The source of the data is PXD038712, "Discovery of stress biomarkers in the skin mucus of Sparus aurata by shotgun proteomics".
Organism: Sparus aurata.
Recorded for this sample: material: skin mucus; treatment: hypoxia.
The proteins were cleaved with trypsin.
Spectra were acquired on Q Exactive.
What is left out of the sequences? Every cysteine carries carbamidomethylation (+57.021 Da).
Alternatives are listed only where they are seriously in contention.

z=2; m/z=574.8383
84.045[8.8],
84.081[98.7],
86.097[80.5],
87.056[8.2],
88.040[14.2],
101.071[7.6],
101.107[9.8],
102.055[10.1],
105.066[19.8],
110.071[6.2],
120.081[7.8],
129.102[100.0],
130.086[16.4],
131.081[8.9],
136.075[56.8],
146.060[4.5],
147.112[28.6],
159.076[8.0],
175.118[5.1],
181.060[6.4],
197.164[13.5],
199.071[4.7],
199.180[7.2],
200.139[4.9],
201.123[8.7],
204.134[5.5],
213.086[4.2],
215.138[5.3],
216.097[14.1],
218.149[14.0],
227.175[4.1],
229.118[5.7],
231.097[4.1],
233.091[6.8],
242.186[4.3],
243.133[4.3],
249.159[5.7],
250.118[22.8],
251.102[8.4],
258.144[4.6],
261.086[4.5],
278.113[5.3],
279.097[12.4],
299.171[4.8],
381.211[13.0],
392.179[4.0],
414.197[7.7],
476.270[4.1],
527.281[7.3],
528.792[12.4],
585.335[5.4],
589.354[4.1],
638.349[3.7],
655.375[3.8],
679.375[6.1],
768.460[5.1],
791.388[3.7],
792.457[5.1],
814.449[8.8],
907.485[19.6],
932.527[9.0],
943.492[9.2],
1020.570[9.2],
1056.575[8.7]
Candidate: KIDLANIYAK (confidence 70%) or KIDLANLYAK (confidence 30%)
Leucine and isoleucine cannot be told apart here.
Measured neutral mass: 1147.662 Da
Fragment matches for the leading candidate: 84.081 -> Imm-K-NH3, 86.097 -> Imm-L/I, 87.056 -> Imm-N, 88.040 -> Imm-D, 101.107 -> a1, 129.102 -> y1-H2O, 130.086 -> y1-NH3, 136.075 -> Imm-Y, 147.112 -> y1, 200.139 -> y2-H2O, 201.123 -> y2-NH3, 218.149 -> y2, 242.186 -> b2, 299.171 -> internal-LAN, 381.211 -> y3, 414.197 -> internal-DLAN, 638.349 -> b6-NH3, 655.375 -> b6, 679.375 -> y6, 768.460 -> b7, 792.457 -> y7, 907.485 -> y8, 1020.570 -> y9